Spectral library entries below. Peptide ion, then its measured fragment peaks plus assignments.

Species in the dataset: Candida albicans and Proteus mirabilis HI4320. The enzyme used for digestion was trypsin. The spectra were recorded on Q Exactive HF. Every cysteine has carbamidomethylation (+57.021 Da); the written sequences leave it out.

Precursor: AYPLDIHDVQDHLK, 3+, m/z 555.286
(120.081,5)
(128.108,2)
(129.102,8) "y1-H2O+"
(130.086,4) "y1-NH3+"
(135.523,2)
(136.076,100) "immonium Y"
(147.113,7) "y1+"
(159.092,5)
(160.079,5)
(162.102,2)
(173.128,18)
(183.150,19) "internal PL-CO"
(201.124,6)
(207.113,41) "a2+"
(211.144,7) "internal PL"
(216.581,5)
(221.129,4)
(223.156,7) "internal IH-CO"
(225.099,4) "internal HD-CO"
(234.125,2)
(235.108,2) "b2+"
(251.151,10) "internal IH"
(253.093,8) "internal HD"
(260.197,6) "y2+"
(321.459,2)
(326.171,31) "internal PLD"
(333.193,2)
(352.160,2) "internal HDV"
(364.126,2)
(366.177,9) "internal DIH"
(397.256,8) "y3+"
(411.261,6)
(439.255,4) "internal PLDI"
(452.221,2)
(480.220,3) "internal HDVQ"
(481.208,5) "internal DIHD"
(512.283,3) "y4+"
(548.318,4)
(567.259,3)
(576.307,2)
(595.249,8)
(623.322,3) "y5-NH3+"
(640.339,3) "y5+"
(691.340,4) "internal PLDIHD"
(708.333,4)
(739.408,6) "y6+"
(790.403,3)
(845.390,3)
(854.444,10) "y7+"
(991.500,5) "y8+"
(1033.490,5)
(1101.313,2)
(1302.819,2)
P(correct): 0.99

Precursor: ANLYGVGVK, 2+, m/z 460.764
(120.081,94)
(129.102,100) "y1-H2O+"
(130.086,42) "y1-NH3+"
(136.075,43) "immonium Y"
(140.897,7)
(141.066,33)
(143.118,19)
(147.113,60) "y1+"
(157.097,25)
(158.092,30) "a2+"
(169.060,35) "b2-NH3+"
(171.112,12)
(172.115,72)
(175.118,60)
(183.112,8)
(183.149,8)
(185.164,21)
(186.087,64) "b2+"
(197.128,14)
(205.100,8)
(211.144,10)
(214.117,10) "internal GVG"
(217.137,93)
(228.133,10)
(233.164,27)
(244.165,31)
(245.131,11)
(248.160,23)
(254.151,33)
(262.136,7)
(267.115,9)
(285.191,14) "y3-H2O+"
(299.170,16) "b3+"
(302.797,8)
(303.203,39) "y3+"
(304.160,26)
(317.126,36)
(345.224,27)
(361.243,9)
(377.179,11) "internal YGVG"
(385.156,7)
(402.270,8) "y4+"
(406.844,9)
(417.212,9)
(418.221,12)
(443.225,13)
(496.288,10)
(563.324,10)
(622.365,14)
(623.356,11)
(659.345,15)
(660.365,14)
(677.365,13)
(707.323,9)
(806.415,10)
P(correct): 0.98